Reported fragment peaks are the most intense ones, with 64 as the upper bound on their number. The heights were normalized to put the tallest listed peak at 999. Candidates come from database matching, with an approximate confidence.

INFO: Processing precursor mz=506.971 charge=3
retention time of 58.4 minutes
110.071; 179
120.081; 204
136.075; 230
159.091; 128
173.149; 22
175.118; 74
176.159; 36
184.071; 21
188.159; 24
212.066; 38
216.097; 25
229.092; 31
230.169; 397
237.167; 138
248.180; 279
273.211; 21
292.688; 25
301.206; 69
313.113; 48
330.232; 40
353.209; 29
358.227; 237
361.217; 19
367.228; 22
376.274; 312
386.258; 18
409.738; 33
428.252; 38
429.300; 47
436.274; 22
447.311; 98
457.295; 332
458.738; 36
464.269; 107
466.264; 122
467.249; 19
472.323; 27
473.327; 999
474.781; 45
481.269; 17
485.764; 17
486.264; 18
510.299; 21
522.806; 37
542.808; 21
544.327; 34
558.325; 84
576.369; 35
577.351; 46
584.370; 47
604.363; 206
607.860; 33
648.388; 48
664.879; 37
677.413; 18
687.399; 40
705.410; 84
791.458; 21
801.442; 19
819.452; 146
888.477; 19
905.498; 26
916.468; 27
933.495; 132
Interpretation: [+229.1629]-QVFTNNIPK[+229.1629] [very high, 99%]
Modified residues: a TMT 6/10/11-plex tag on the N-terminus and a TMT 6/10/11-plex tag on K9
Explained intensity: 61%
Bond coverage: 8 of 8
Taxon: Mus musculus
Observed mass: 1517.891 Da
Assignments: {"120.081": "F immonium", "216.097": "internal TN", "229.092": "internal NN", "230.169": "whole tag", "237.167": "y2^2", "330.232": "a1", "358.227": "b1", "376.274": "y1", "429.300": "a2", "457.295": "b2", "473.327": "y2", "522.806": "y7-18^2", "576.369": "a3", "604.363": "b3", "677.413": "a4", "687.399": "b4-18", "705.410": "b4", "791.458": "a5", "801.442": "b5-18", "819.452": "b5", "905.498": "a6", "916.468": "b6-17", "933.495": "b6"}

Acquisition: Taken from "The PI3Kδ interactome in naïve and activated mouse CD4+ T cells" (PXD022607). Organism: Mus musculus. Experimental condition: material: CD4+ T cell blasts; extract: streptavidin affinity purification; mixed: p110δ-AviTag vs control pull-down, unstimulated vs TCR-stimulated. Proteolysis: trypsin. Fragmentation by HCD; spectra measured on Q Exactive Plus.